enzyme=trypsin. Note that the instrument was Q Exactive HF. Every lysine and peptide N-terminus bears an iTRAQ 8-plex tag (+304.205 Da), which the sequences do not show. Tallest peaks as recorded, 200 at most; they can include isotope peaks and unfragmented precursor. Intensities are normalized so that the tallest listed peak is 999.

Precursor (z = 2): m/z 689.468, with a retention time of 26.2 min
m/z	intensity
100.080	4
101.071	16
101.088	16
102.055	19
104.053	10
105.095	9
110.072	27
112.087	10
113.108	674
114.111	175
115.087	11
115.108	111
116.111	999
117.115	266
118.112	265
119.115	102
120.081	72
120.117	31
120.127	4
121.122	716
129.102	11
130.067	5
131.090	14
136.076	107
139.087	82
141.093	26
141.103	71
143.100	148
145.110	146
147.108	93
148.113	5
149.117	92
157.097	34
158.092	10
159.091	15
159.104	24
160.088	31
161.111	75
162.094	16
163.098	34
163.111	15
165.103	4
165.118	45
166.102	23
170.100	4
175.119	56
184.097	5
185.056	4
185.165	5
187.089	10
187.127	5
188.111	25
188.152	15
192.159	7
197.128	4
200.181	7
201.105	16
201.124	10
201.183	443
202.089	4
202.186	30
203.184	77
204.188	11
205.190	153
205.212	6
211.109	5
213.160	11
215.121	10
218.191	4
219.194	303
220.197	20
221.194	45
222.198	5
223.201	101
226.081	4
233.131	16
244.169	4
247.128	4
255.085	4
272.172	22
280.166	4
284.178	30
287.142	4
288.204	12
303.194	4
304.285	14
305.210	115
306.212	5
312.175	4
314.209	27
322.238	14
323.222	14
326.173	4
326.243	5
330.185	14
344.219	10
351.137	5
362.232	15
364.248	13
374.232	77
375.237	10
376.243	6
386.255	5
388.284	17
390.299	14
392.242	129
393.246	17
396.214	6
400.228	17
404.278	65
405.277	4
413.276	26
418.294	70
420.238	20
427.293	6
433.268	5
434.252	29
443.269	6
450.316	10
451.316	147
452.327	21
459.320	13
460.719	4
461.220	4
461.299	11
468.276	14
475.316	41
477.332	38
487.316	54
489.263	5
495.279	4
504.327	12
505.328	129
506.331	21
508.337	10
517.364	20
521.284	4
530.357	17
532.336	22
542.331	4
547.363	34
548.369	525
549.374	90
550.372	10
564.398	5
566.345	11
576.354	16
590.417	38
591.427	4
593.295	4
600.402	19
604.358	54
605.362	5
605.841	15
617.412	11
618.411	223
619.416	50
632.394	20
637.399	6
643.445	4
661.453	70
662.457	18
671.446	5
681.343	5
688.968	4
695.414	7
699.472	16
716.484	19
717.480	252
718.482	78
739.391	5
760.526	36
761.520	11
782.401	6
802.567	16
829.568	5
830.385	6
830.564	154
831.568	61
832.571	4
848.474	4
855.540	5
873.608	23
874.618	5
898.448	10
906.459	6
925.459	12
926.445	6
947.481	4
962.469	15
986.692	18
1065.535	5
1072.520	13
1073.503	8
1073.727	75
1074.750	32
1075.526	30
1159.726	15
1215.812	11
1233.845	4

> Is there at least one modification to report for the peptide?
None to report.

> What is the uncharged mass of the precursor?
Using (m/z − 1.00728) × 2, the mass is 1376.921 Da.

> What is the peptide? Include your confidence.
SLLVIPK
Match confidence: 0.98

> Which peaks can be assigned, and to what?
451.316 [y1] | 548.369 [y2] | 661.453 [y3] | 760.526 [y4] | 873.608 [y5] | 986.692 [y6] | 392.242 [b1] | 505.328 [b2] | 618.411 [b3] | 717.480 [b4] | 830.564 [b5] | 530.357 [y2-H2O] | 643.445 [y3-H2O] | 487.316 [b2-H2O] | 600.402 [b3-H2O] | 699.472 [b4-H2O] | 364.248 [a1] | 477.332 [a2] | 590.417 [a3] | 802.567 [a5] | 326.243 [int LLV] | 305.210 [intact tag] | 113.108 [tag reporter] | 114.111 [tag reporter] | 115.108 [tag reporter] | 116.111 [tag reporter] | 117.115 [tag reporter] | 118.112 [tag reporter] | 119.115 [tag reporter] | 120.117 [tag reporter] | 121.122 [tag reporter] | 306.212 [intact tag+i] | 393.246 [b1+i] | 506.331 [b2+i] | 549.374 [y2+i] | 550.372 [y2+2i] | 619.416 [b3+i] | 662.457 [y3+i] | 718.482 [b4+i] | 831.568 [b5+i] | 832.571 [b5+2i] | 874.618 [y5+i]

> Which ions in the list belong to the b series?
b1, b2, b3, b4 and b5.

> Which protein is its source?
T-complex protein 1 subunit alpha (A0A3Q1EGI7), residues 447 to 453; the same sequence is also encoded elsewhere (other genes: 3).